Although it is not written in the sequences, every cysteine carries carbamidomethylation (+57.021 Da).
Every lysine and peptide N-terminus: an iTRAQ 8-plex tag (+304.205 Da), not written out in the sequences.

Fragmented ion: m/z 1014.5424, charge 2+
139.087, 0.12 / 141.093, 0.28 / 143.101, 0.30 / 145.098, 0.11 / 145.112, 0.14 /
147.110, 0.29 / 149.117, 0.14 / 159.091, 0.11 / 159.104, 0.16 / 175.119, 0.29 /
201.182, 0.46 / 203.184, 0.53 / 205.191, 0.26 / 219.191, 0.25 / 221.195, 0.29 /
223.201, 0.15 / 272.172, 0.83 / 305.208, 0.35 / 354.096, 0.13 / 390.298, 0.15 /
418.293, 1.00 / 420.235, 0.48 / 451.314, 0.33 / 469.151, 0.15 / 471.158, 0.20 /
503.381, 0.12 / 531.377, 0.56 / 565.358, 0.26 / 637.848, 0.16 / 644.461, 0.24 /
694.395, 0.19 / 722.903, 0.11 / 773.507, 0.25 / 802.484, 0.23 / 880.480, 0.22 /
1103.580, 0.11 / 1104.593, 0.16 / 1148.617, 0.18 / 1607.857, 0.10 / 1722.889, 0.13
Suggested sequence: LLIEMEDWEGGK (99%)
Modifications: only the fixed ones | Chemical formula: C77[13C]14H146N20[15N]2O27S | Calculated mass: 2027.0859 Da | Precursor error: -7.7 ppm | Matched intensity: 34% | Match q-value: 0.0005 | Order not fixed by the main ion series: M5-D7
Marked peaks: 418.293 (b1); 531.377 (b2); 451.314 (y1); 565.358 (y3); 773.507 (b4); 644.461 (b3); 880.480 (y5); 694.395 (y4); 1148.617 (b7); 390.298 (a1); 503.381 (a2); 159.091 (imm. W)

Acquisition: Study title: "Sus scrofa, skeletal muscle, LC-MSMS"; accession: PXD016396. The sample was obtained from Sus scrofa domesticus. Conditions of this sample: run type: fraction series; strain: Duroc x Landrace x Large White crossbred; material: longissimus dorsi skeletal muscle; multiplexed diets: control (1.31% lysine), lysine deficiency (0.83% lysine), lysine rescue, pooled reference; fraction: 10. Peptides were generated by digestion with trypsin. Acquisition details: instrument Orbitrap Fusion, fragmentation HCD.